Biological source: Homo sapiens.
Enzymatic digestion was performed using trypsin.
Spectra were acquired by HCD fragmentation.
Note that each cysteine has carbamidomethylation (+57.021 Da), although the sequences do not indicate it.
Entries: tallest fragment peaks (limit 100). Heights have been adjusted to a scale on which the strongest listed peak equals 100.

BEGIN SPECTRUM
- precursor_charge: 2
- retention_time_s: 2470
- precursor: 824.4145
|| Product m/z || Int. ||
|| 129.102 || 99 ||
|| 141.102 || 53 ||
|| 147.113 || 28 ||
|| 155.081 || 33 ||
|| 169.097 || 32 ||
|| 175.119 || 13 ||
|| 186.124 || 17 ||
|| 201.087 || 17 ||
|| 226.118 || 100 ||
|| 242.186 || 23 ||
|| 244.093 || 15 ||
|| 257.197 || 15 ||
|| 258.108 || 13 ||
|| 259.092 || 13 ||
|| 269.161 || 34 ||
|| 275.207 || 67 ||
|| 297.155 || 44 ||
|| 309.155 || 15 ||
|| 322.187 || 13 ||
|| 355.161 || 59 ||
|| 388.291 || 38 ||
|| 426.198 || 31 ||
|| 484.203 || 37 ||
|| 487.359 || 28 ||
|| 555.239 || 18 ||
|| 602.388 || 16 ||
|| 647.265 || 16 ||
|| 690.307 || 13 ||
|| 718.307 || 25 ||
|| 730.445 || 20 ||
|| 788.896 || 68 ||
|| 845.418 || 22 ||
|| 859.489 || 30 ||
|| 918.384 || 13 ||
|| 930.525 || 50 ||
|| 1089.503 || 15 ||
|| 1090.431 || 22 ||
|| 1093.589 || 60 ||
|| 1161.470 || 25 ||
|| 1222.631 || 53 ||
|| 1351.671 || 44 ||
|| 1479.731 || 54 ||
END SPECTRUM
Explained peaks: 147.113 -> y(1)+; 275.207 -> y(2)+; 388.291 -> y(3)+; 487.359 -> y(4)+; 602.388 -> y(5)+; 730.445 -> y(6)+; 859.489 -> y(7)+; 930.525 -> y(8)+; 1093.589 -> y(9)+; 1222.631 -> y(10)+; 1351.671 -> y(11)+; 1479.731 -> y(13)+; 788.896 -> y(14)++; 169.097 -> b(2)+; 226.118 -> b(3)+; 297.155 -> b(4)+; 426.198 -> b(5)+; 555.239 -> b(6)+; 718.307 -> b(7)+; 918.384 -> b(9)+; 1161.470 -> b(11)+; 129.102 -> y(1)-H2O+; 257.197 -> y(2)-H2O+; 141.102 -> a(2)+; 269.161 -> a(4)+; 690.307 -> a(7)+; 155.081 -> int. PG; 201.087 -> int. AE; 242.186 -> int. LK; 244.093 -> int. QD; 258.108 -> int. Q(deam)Q; 259.092 -> int. EE; 355.161 -> int. PGAE; 484.203 -> int. PGAEE; 647.265 -> int. PGAEEY
Call: APGAEEYAQ(deam)QDVLKK
Estimated confidence: near certain, 98%
Modified residues: deamidation on Q9
Molecular formula: C72H114N18O26
Calculated monoisotopic mass: 1646.8152 Da
Cleavages seen: 14 of 14
Observed mass: 1646.814 Da
Stretches of unproven order: none